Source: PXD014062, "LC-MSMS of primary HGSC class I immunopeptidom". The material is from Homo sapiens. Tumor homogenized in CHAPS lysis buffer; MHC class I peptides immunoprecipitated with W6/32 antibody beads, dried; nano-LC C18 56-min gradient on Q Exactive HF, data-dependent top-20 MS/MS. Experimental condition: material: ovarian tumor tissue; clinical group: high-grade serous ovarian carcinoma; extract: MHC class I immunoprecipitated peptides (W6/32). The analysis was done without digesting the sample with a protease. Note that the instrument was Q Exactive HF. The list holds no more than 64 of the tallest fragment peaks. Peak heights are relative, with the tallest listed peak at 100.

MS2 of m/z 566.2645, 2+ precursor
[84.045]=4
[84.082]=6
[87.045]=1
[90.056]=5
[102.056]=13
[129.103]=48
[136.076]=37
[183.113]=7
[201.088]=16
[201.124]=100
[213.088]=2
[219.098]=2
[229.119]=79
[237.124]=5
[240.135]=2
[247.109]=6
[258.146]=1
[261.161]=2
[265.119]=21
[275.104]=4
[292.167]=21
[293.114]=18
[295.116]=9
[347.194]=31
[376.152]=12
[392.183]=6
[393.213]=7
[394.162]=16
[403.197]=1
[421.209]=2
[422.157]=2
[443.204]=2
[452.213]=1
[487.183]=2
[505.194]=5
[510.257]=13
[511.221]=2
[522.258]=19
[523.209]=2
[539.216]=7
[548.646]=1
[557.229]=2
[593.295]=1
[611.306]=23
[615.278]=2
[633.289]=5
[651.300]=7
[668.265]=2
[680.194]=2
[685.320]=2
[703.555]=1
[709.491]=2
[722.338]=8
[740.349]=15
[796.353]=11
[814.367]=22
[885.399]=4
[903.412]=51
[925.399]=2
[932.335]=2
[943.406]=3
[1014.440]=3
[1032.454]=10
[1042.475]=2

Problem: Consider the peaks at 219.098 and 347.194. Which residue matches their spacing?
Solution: The step is 128.096; lysine (K) has residue mass 128.095 and matches it.

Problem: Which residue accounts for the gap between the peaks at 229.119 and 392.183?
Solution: The gap equals 163.064 and corresponds to tyrosine (Y), which has a residue mass of 163.063.

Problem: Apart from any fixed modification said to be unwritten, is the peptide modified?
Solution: None to report.

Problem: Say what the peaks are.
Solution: 90.056 y1 +A, 219.098 y2 +E, 347.194 y3 +K, 510.257 y4 +Y, 611.306 y5 +T, 740.349 y6 +E, 903.412 y7 +Y, 452.213 y7++, 1032.454 y8 +E, 229.119 b2 +VE, 392.183 b3 +Y, 1042.475 b8, 201.088 y2-H2O, 593.295 y5-H2O, 722.338 y6-H2O, 885.399 y7-H2O, 443.204 y7-H2O++, 1014.440 y8-H2O, 201.124 a2, 237.124 internal TY-CO, 240.135 internal KE-H2O, 247.109 internal TY-H2O, 258.146 internal KE, 265.119 internal TY, 275.104 internal EY-H2O, 292.167 internal YK, 293.114 internal EY, 376.152 internal YET-H2O, 393.213 internal TYK, 394.162 internal YET, 403.197 internal YKE-H2O, 421.209 internal YKE, 422.157 internal EYE, 522.258 internal ETYK, 523.209 internal EYET, 557.229 internal YETY, 84.045 Imm-E-H2O, 84.082 Imm-K-NH3, 102.056 Imm-E, 136.076 Imm-Y

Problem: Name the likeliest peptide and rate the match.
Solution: VEYETYKEA
Chance of being right: 99%
Alternative assignments: none close

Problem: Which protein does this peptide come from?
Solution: RNA-binding protein 8A (RBM8A, Q9Y5S9), residues 119 to 127.